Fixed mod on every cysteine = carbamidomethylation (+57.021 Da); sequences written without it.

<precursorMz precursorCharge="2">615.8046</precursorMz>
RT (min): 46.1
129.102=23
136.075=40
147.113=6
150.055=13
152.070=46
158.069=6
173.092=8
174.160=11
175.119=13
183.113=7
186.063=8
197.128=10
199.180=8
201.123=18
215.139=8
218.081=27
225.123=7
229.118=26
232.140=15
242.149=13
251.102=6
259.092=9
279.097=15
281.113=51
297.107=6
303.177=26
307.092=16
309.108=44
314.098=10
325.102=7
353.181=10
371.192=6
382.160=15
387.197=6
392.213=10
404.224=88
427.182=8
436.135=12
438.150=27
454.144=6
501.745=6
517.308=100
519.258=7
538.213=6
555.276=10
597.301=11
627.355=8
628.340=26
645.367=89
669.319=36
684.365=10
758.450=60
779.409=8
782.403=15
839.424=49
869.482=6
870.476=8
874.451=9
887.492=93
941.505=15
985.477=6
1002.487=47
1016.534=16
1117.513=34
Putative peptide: IDYGINYSSAK - high, 99%
PTMs: none | Molecular formula: C55H83N13O19 | Monoisotopic mass: 1229.5928 Da | Precursor mass error: +1.5 ppm | Matched intensity: 23% | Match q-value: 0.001 | Protein match: Protein FMP52, mitochondrial (FMP52, Q5AP65) | Position in protein: 91-101 | Species: Candida albicans | Order not shown by the fragments: S8-A10
Ion assignments:
129.102	y1-H2O
136.075	imm(Y)
147.113	y1
201.123	a2
229.118	b2
392.213	y4
501.745	y9++
555.276	y5
669.319	y6
782.403	y7
839.424	y8
1002.487	y9
1117.513	y10

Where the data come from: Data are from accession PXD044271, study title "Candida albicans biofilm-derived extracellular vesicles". Sample origin: Candida albicans. The proteins underwent trypsin digestion. MS/MS acquired on Q Exactive HF.